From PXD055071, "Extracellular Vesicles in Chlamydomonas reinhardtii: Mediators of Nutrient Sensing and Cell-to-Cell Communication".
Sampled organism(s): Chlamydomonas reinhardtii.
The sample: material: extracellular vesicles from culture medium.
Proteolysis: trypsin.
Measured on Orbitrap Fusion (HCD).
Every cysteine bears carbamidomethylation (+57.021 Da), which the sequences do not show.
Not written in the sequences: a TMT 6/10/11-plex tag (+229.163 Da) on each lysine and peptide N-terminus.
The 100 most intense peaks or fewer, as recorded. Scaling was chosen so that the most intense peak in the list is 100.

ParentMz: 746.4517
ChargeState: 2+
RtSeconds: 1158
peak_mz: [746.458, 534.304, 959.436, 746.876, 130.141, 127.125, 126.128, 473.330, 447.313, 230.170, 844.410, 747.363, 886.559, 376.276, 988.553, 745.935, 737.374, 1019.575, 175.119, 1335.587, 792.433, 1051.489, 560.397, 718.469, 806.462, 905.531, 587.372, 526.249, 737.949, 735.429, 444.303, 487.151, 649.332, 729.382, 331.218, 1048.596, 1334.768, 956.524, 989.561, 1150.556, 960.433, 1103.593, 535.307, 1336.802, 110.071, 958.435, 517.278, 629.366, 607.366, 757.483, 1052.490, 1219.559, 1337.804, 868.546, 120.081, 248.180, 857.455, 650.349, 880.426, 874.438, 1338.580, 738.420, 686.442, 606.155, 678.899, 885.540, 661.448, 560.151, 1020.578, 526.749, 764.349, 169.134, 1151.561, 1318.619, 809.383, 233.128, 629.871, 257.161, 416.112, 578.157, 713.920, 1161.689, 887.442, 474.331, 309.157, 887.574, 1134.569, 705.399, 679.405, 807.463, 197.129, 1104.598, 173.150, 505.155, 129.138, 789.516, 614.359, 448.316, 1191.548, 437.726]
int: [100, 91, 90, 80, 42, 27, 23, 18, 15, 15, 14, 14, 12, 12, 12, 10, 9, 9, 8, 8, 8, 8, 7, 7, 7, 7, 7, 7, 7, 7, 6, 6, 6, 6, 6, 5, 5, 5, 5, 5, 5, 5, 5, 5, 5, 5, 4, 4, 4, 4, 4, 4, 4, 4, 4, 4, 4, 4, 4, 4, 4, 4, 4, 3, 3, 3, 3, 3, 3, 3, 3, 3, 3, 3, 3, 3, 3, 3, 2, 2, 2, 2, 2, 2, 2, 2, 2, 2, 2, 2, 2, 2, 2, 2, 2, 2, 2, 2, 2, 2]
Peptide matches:
  TIYQAVNPK (confidence 0.99)
Mass error: +1.7 ppm | Matched intensity: 24% | Bonds covered: 8 of 8 | Order taken from the database: none
What each peak is:
126.128 tag reporter
127.125 tag reporter
129.138 tag reporter
130.141 tag reporter
230.170 whole tag
331.218 b1
376.276 y1
444.303 b2
473.330 y2
474.331 y2 iso1
587.372 y3
607.366 b3
686.442 y4
735.429 b4
757.483 y5
806.462 b5
807.463 b5 iso1
885.540 y6
905.531 b6
1019.575 b7
1020.578 b7 iso1
1048.596 y7
1161.689 y8